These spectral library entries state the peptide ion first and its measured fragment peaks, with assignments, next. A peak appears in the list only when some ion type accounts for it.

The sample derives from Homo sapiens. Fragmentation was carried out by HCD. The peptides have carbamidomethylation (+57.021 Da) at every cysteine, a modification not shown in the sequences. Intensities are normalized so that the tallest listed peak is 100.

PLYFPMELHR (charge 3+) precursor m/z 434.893
110.072	6	imm H
120.081	23	imm F
136.076	38	imm Y
156.593	3	y2 2+
158.093	4	y1-NH3
175.119	42	y1
183.149	60	a2
201.105	12	PM-CO internal
211.144	35	b2
229.100	11	PM internal
249.160	25	LY-CO internal
277.153	16	LY internal
283.144	39	YF-CO internal
295.150	11	y2-NH3
311.139	6	YF internal
312.177	35	y2
358.142	6	PME internal
374.208	54	b3
382.694	3	y6-H2O 2+
391.702	60	y6 2+
425.262	62	y3
465.237	3	y7 2+
493.282	28	a4
521.277	62	b4
536.295	14	y4-H2O
554.305	100	y4
618.327	10	b5
685.345	41	y5
782.396	81	y6
929.470	15	y7
Certainty: very high, 99%

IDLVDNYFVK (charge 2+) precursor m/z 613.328
86.097	100	imm L/I
120.081	10	imm F
129.102	9	y1-H2O
130.086	5	y1-NH3
136.076	20	imm Y
147.113	11	y1
201.123	20	a2
229.118	25	b2
230.077	4	DN internal
342.202	8	b3
393.139	5	DNY internal
393.249	5	y3
540.207	4	DNYF internal
785.382	17	y6
884.453	14	y7
997.537	11	y8
1112.566	11	y9
Certainty: very high, 99%

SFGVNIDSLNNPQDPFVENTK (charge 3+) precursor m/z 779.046
120.081	26	imm F
129.102	25	y1-H2O
130.086	8	y1-NH3
147.113	13	y1
200.140	9	NI-CO internal
207.113	59	a2
217.134	10	PF-CO internal
226.119	23	PQ internal
228.134	12	NI internal
235.107	25	b2
245.128	6	PF internal
271.140	10	GVN internal
292.129	37	b3
341.146	43	PQD internal
343.161	7	NID internal
362.203	18	y3
391.198	8	b4
417.720	12	y7 2+
430.194	6	NIDS internal
473.236	10	y4-H2O
488.212	9	b5-NH3
491.246	27	y4
579.275	7	y10-NH3 2+
587.791	34	y10 2+
590.316	18	y5
601.297	8	b6-NH3
618.324	9	b6
688.327	6	PFVENT internal
737.378	8	y6
834.436	100	y7
949.464	35	y8
1174.577	34	y10
Certainty: very high, 99%

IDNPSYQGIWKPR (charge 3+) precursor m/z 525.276
136.076	32	imm Y
175.119	14	y1
185.092	15	PS internal
201.123	30	a2
229.118	47	b2
230.077	14	DN internal
272.171	46	y2
400.267	18	y3
411.223	14	y10 3+
434.246	14	y7-NH3 2+
476.215	11	PSYQ internal
567.806	18	y9 2+
586.346	48	y4
616.332	100	y10 2+
673.356	13	y11 2+
673.857	13	y11 2+ isotope
730.867	15	y12 2+
756.451	68	y6
884.511	43	y7
1047.567	25	y8
1134.607	26	y9
1231.665	12	y10
Certainty: very high, 99%